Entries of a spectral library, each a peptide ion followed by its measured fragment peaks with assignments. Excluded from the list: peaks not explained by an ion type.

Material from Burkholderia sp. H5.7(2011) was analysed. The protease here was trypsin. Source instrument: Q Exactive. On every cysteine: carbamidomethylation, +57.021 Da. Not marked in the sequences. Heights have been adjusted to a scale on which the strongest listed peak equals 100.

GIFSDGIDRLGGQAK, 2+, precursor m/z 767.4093
120.0812 100 imm F
129.1026 32 y1-H2O
130.0867 16 y1-NH3
143.1181 68 a2
147.1131 27 y1
171.1130 35 b2
200.1404 6 y2-H2O
207.1125 7 int FS-CO
218.1501 26 y2
235.1084 9 int FS
318.1817 14 b3
329.1838 6 y3-NH3
332.1244 7 int FSD-H2O
350.1351 9 int FSD
403.2293 8 y4
460.2516 11 y5
507.7900 20 y10²⁺
608.8169 8 y12²⁺
682.3533 10 y13²⁺
729.4392 15 y7
758.9004 17 prec-NH3²⁺
844.4669 12 y8
1014.5715 21 y10
1129.5992 10 y11
1131.5922 10 b11
1216.6328 17 y12
Probability correct: 0.99

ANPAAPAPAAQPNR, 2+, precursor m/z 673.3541
141.1029 6 int PA-CO
169.0971 15 int PA
175.1199 7 y1
186.0887 9 b2
212.1042 3 int NP
240.1339 29 int PAA
283.1417 6 b3
311.1747 2 int AAPA
337.1537 7 b4-NH3
354.1762 14 b4
377.2023 10 y7²⁺
386.2188 3 y3
408.1831 14 b5-NH3
425.2141 9 b5
461.2520 2 y9²⁺
496.7727 8 y10²⁺
580.8163 7 y12²⁺
664.3613 6 prec-H2O²⁺
753.4034 19 y7
824.4342 2 y8
904.4604 3 y9-NH3
921.4899 100 y9
992.5311 15 y10
1063.5740 3 y11
1160.6311 2 y12
Probability correct: 0.99

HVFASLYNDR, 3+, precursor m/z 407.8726
86.0968 100 imm L/I
110.0715 29 imm H
120.0809 8 imm F
136.0753 73 imm Y
175.1192 43 y1
209.1392 22 a2
237.1340 33 b2
366.1933 8 b3-H2O
384.1984 5 b3
404.1866 45 y3
455.2365 15 b4
524.2593 20 b5-H2O
542.2733 17 b5
567.2526 81 y4
Probability correct: 0.99

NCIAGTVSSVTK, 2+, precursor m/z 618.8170
86.0969 44 imm L/I
87.0557 6 a1
129.1022 15 y1-H2O
147.1132 6 y1
247.0860 14 a2
248.1601 14 y2
258.0541 8 b2-NH3
275.0795 97 b2
347.2296 4 y3
388.1641 41 b3
434.2608 6 y4
521.2917 27 y5
721.4111 5 y7
778.4304 51 y8
849.4667 100 y9
962.5500 45 y10
Probability correct: 0.99